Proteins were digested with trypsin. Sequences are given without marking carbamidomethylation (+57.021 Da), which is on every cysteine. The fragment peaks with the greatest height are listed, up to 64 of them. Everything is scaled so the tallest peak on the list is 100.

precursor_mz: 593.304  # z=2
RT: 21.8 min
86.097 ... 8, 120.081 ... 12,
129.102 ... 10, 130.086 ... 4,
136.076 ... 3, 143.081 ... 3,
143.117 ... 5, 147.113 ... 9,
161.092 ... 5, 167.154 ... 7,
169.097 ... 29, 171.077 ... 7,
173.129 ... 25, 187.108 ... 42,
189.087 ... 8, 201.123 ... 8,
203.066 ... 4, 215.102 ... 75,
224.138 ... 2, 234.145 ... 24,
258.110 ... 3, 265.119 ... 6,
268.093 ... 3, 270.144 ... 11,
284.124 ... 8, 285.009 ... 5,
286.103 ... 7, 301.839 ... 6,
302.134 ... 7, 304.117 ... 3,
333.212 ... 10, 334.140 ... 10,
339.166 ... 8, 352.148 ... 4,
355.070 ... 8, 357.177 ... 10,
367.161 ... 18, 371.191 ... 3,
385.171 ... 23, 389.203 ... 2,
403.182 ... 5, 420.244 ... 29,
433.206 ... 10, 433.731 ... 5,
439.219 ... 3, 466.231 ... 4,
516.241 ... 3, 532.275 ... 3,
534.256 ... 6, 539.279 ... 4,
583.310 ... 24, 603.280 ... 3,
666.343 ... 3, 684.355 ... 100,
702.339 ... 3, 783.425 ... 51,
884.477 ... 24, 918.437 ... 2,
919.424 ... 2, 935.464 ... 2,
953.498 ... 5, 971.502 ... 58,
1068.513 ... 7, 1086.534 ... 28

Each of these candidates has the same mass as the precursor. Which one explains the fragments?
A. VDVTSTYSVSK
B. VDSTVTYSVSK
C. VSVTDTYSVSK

B. Matched fragment ions of the b and y series: 9 for A, 13 for B and 8 for C.

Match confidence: 99%
Fragment annotation: y6 (684.355); b2 (215.102); y9 (971.502); y7 (783.425); a2 (187.108); y4 (420.244); y10 (1086.534); int TV-CO (173.129); y8 (884.477); y2 (234.145); y5 (583.310); b4-H2O (385.171); int TYS-H2O (334.140); y3 (333.212); y1-H2O (129.102); y1 (147.113); int TV (201.123); b3-H2O (284.124); int ST (189.087); b3 (302.134); int ST-H2O (171.077); y10-H2O (1068.513); int TY (265.119); b4 (403.182); int ST-CO (161.092); y9-H2O (953.498); y8-H2O 2+ (433.731); y1-NH3 (130.086); int DS (203.066); int TYS (352.148); y6-H2O (666.343); Y immonium (136.076); int STVT (389.203)